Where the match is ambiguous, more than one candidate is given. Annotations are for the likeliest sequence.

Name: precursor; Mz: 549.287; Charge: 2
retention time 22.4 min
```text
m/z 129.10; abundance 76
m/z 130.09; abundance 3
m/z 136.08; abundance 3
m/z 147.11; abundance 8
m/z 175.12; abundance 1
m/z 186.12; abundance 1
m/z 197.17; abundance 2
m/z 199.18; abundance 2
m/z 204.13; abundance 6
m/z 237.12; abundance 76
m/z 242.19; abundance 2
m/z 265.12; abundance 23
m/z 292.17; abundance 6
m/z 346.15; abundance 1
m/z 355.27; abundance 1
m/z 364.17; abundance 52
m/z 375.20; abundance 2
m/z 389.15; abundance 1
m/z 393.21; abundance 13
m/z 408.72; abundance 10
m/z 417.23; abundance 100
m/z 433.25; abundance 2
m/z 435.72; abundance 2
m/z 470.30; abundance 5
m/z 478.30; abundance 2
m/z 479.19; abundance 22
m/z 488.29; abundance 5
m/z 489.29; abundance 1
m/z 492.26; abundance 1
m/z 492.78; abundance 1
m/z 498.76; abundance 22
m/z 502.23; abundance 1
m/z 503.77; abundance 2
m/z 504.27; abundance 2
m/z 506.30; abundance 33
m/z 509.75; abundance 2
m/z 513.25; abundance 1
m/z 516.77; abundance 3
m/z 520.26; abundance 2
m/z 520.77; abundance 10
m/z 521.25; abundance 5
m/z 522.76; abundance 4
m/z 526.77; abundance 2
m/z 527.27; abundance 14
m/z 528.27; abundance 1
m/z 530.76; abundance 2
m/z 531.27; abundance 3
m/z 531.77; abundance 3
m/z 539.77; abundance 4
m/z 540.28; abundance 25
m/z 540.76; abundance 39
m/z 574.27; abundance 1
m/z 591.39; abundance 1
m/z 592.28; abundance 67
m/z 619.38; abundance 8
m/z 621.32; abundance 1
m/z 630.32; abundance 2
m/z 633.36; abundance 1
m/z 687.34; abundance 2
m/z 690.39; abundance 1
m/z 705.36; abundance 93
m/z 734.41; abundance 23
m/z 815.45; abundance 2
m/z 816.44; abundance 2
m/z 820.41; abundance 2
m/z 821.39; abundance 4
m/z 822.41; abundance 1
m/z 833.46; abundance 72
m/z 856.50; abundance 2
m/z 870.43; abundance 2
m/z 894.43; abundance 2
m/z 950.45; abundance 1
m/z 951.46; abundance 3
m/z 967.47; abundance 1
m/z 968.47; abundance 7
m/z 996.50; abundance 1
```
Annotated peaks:
147.11 → y1
204.13 → y2
364.17 → y3
479.19 → y4
592.28 → y5
705.36 → y6
833.46 → y7
417.23 → y7 2+
498.76 → y8 2+
265.12 → b2
393.21 → b3
506.30 → b4
619.38 → b5
734.41 → b6
894.43 → b7
951.46 → b8
129.10 → y1-H2O
130.09 → y1-NH3
186.12 → y2-H2O
346.15 → y3-H2O
574.27 → y5-H2O
815.45 → y7-H2O
816.44 → y7-NH3
408.72 → y7-NH3 2+
375.20 → b3-H2O
488.29 → b4-H2O
237.12 → a2
478.30 → a4
591.39 → a5
540.28 → p-H2O 2+
242.19 → int. KI
292.17 → int. YK
355.27 → int. KII
389.15 → int. IDC[Carbamidomethyl]
470.30 → int. KIID
502.23 → int. IIDC[Carbamidomethyl]
136.08 → Y immonium
Candidate: TYKIIDC[Carbamidomethyl]GK
Conf.: 99%
Modified residues: carbamidomethylation on C7
Chemical formula: C48H80N12O15S
Observed mass: 1096.559 Da
Residues the ladder does not order: none

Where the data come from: Recorded for this sample: run type: standard. Precursors were fragmented using HCD. These are synthetic peptides, not a digest.